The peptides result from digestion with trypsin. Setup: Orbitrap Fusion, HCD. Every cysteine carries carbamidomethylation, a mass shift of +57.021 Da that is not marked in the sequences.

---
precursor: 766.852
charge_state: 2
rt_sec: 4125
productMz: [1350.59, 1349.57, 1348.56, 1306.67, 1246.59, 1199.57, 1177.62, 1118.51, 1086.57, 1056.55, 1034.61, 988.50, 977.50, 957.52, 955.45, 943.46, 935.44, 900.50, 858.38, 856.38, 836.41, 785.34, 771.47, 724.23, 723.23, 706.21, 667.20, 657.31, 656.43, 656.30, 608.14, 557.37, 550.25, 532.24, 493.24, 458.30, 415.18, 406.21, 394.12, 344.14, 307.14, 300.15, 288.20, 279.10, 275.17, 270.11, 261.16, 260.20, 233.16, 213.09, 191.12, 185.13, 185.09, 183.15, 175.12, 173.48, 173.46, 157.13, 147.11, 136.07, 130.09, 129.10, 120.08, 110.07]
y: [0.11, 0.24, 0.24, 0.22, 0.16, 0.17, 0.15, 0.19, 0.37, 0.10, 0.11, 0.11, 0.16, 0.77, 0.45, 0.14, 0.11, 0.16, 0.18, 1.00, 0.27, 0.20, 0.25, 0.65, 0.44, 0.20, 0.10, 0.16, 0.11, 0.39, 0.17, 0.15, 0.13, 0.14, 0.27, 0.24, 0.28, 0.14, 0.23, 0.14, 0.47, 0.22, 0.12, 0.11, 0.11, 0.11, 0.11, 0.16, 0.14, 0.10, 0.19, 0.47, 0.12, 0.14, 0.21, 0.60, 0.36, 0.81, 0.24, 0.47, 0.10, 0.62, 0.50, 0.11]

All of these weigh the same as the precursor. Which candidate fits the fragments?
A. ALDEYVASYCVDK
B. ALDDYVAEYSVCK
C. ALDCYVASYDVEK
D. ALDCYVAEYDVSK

Selected: B, ALDDYVAEYSVCK.

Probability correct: 0.99
Matched peaks: 129.10 [y1-H2O+], 130.09 [y1-NH3+], 136.07 [Imm-Y], 147.11 [y1+], 157.13 [a2+], 185.13 [b2+], 300.15 [b3+], 307.14 [y2+], 344.14 [int. LDD], 394.12 [int. DDY], 406.21 [y3+], 415.18 [b4+], 493.24 [y4+], 656.30 [y5+], 785.34 [y6+], 856.38 [y7+], 955.45 [y8+], 1118.51 [y9+], 1348.56 [y11+], 1349.57 [y11+ M+1]